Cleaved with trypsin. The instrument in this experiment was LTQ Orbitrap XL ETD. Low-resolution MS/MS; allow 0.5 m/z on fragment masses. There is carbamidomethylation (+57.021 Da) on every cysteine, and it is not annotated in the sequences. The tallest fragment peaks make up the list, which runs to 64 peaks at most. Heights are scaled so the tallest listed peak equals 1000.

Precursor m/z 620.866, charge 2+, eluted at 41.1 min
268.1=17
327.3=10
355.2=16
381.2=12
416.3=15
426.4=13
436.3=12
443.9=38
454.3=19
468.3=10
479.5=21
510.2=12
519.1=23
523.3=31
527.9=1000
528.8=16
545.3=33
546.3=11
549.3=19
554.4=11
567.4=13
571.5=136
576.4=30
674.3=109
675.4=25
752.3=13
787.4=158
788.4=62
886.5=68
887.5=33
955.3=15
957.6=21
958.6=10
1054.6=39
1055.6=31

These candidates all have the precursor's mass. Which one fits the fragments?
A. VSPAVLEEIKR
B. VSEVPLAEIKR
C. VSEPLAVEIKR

A: VSPAVLEEIKR.

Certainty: almost certain
Peak identities: y9(2+) 527.9, y6 787.4, y10(2+) 571.5, y5 674.3, y7 886.5, y6+i 788.4, y9 1054.6, y7(2+) 443.9, y7+i 887.5, y4 545.3, y9+i 1055.6, y5+i 675.4, y8(2+) 479.5, y8 957.6, b6-H2O 549.3, b5 454.3, y3 416.3, y4+i 546.3, y8+i 958.6